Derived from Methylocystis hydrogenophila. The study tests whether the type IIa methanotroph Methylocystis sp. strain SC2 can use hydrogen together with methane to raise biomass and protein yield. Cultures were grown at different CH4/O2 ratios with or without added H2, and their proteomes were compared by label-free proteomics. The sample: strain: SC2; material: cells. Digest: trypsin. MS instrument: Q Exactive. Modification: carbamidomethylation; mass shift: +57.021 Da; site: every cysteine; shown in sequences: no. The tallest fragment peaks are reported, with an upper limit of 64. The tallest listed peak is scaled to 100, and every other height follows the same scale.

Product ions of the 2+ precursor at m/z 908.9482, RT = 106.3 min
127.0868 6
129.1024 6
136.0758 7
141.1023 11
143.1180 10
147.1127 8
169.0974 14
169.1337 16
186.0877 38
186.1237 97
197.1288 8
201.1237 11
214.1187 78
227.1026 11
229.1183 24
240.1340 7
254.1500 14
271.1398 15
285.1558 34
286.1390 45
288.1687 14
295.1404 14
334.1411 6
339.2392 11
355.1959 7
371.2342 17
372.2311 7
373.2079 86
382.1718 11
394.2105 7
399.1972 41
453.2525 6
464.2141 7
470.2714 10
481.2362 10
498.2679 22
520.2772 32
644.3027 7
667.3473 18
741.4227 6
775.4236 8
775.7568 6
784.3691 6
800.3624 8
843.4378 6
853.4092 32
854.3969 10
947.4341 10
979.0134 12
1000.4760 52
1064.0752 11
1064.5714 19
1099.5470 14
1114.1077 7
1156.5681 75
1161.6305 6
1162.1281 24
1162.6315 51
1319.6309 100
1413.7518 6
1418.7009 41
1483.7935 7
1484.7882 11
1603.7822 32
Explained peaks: 147.1127 y_1+ | 373.2079 y_3+ | 520.2772 y_4+ | 667.3473 y_5+ | 853.4092 y_7+ | 1000.4760 y_8+ | 1099.5470 y_9+ | 1156.5681 y_10+ | 1319.6309 y_11+ | 1418.7009 y_12+ | 1603.7822 y_14+ | 214.1187 b_2+ | 271.1398 b_3+ | 399.1972 b_4+ | 498.2679 b_5+ | 129.1024 y_1-H2O+ | 355.1959 y_3-H2O+ | 382.1718 b_4-NH3+ | 481.2362 b_5-NH3+ | 644.3027 b_6-NH3+ | 186.1237 a_2+ | 470.2714 a_5+ | 186.0877 internal-GQ | 227.1026 internal-PE | 285.1558 internal-VGQ | 334.1411 internal-FGE | 136.0758 immonium Y
ID: NVGQVYGVFGEFFPEK (99%)
Modifications: none; Mass error: -0.7 ppm; Matched intensity: 66%; Bond coverage: 12 of 15